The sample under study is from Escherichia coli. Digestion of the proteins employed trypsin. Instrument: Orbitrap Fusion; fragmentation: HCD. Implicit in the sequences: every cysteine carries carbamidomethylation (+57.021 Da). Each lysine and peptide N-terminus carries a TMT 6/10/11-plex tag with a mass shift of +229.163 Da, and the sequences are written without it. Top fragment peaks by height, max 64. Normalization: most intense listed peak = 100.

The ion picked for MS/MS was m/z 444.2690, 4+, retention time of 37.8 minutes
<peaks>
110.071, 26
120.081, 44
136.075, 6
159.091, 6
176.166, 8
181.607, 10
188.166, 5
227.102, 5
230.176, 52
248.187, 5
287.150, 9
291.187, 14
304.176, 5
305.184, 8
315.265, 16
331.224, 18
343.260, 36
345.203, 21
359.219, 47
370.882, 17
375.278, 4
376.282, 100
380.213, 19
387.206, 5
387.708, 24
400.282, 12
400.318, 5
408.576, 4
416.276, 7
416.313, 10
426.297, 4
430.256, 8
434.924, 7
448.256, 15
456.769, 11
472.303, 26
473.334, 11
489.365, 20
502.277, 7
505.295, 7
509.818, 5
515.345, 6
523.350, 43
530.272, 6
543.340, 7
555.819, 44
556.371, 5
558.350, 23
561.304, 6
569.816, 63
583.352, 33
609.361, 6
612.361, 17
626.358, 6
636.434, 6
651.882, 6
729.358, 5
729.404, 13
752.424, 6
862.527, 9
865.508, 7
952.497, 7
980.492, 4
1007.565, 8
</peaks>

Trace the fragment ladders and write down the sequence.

A precursor at m/z 444.2690 with charge 4+ means a neutral mass of 1773.047 Da.

From the C-terminus, the y series, with water plus one proton (19.018) as its origin:
y1 376.282: +357.264 = K(+229.16)
y2 523.350: +147.068 = F
y3 636.434: +113.084 = L/I
y5 862.527: +226.093 = possibly E + P
From: last y ion; to: whole peptide (MH+); difference: 911.53 = a gap that this step does not resolve

Series: b; read from: N-terminus; start: a proton (1.007):
b1 359.219: +358.212 = E with the terminal +229.16
b2 472.303: +113.084 = L/I
b3 609.361: +137.058 = H

Across the two ladders, b 609.361 to the complement of y 862.527: 303.17 = possibly F + R

Partial sequence: ELH{303.17}{226.093}LFK. L stands for leucine or isoleucine, which have the same mass.

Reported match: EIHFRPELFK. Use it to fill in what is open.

FR weighs 303.170, for the gap of 303.17.
PE weighs 226.095, for the gap of 226.093.
The peptide's calculated mass is 1773.034 Da.

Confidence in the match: 0.99
Peak annotations:
Imm-H: 110.071
Imm-F: 120.081
int. PE: 227.102
int. FR: 304.176
b3^2: 305.184
a1: 331.224
b1: 359.219
y1: 376.282
b7^3: 380.213
y8^3: 434.924
b5-17^2: 448.256
b5^2: 456.769
b2: 472.303
b6^2: 505.295
y6^2: 509.818
y2: 523.350
int. FRPE: 530.272
b7-17^2: 561.304
b7^2: 569.816
y7^2: 583.352
b3: 609.361
b8^2: 626.358
y3: 636.434
y8^2: 651.882
y5: 862.527